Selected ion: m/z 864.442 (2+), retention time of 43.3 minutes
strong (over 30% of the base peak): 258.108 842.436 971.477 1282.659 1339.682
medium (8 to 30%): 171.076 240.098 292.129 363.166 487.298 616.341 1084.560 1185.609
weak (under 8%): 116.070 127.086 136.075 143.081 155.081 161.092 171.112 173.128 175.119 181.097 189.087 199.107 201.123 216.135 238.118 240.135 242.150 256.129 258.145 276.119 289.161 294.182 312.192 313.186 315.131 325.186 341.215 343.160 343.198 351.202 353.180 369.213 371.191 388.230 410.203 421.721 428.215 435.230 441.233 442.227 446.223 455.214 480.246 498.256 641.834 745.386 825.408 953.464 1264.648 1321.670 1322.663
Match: STSLGPTLEPEEVVNR (confidence 0.99)
PTMs: none
Chemical formula: C73H122N20O28
Monoisotopic mass: 1726.8737 Da
Explained intensity: 82%
Species: Homo sapiens
Observed mass: 1726.869 Da
Stretches of unproven order: S1-T2
Ion assignments:
175.119 → y1+
289.161 → y2+
388.230 → y3+
487.298 → y4+
616.341 → y5+
745.386 → y6+
842.436 → y7+
971.477 → y8+
1084.560 → y9+
1185.609 → y10+
1282.659 → y11+
641.834 → y11++
1339.682 → y12+
189.087 → b2+
276.119 → b3+
446.223 → b5+
825.408 → y7-NH3+
953.464 → y8-H2O+
1264.648 → y11-H2O+
1321.670 → y12-H2O+
171.076 → b2-H2O+
258.108 → b3-H2O+
371.191 → b4-H2O+
428.215 → b5-H2O+
161.092 → a2+
127.086 → internal GP-CO
155.081 → internal GP
171.112 → internal LG
173.128 → internal SL-CO
181.097 → internal PT-H2O
199.107 → internal PT
201.123 → internal SL
238.118 → internal GPT-H2O
240.135 → internal SLG-H2O
256.129 → internal GPT
258.145 → internal SLG
294.182 → internal PTL-H2O
312.192 → internal PTL
313.186 → internal VVN
369.213 → internal LGPT
441.233 → internal PTLE
442.227 → internal EVVN
455.214 → internal PEEV
1322.663 → y12-H2O+ M+1

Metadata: This sample is of Homo sapiens origin. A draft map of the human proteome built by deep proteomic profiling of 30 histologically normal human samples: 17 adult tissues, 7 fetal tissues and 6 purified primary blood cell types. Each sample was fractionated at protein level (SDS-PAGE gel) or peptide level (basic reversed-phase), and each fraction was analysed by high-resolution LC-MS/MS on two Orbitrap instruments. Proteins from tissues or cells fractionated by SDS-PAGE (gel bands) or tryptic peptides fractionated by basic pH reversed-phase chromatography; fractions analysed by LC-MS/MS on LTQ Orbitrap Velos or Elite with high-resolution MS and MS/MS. Conditions of this sample: clinical group: histologically normal; time: adult; material: liver; extract: basic reversed-phase peptide fractionation; method: basic reversed-phase fractionation, LTQ Orbitrap Velos; fraction: 20. Fragment ions were generated by HCD.